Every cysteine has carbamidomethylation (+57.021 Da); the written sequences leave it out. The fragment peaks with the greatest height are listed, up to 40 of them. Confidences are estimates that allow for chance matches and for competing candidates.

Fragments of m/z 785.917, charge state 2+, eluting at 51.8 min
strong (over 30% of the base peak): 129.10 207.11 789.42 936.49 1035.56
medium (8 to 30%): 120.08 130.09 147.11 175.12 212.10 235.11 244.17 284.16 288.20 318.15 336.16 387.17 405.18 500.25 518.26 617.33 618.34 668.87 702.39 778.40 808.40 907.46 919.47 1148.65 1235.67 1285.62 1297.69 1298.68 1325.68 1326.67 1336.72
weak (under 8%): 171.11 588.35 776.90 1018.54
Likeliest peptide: SFTSLVFSNGVERK, 99%
Molecular formula: C70H111N19O22 | Intensity explained: 72% | Taxon: Mus musculus | Order not shown by the fragments: S1-F2, G10-R13
Interpreted peaks: y(1) at 147.11; y(5) at 588.35; y(6) at 702.39; y(7) at 789.42; y(8) at 936.49; y(9) at 1035.56; y(10) at 1148.65; y(11) at 1235.67; y(11)++ at 618.34; y(12) at 1336.72; y(12)++ at 668.87; b(2) at 235.11; b(3) at 336.16; y(1)-H2O at 129.10; y(1)-NH3 at 130.09; y(8)-NH3 at 919.47; y(9)-NH3 at 1018.54; b(3)-H2O at 318.15; b(4)-H2O at 405.18; b(5)-H2O at 518.26; b(6)-H2O at 617.33; a(2) at 207.11; p-H2O++ at 776.90; imm(F) at 120.08

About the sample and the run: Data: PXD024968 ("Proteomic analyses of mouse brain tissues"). Origin (species): Mus musculus. Protease: trypsin. Instrument: Q Exactive HF, HCD.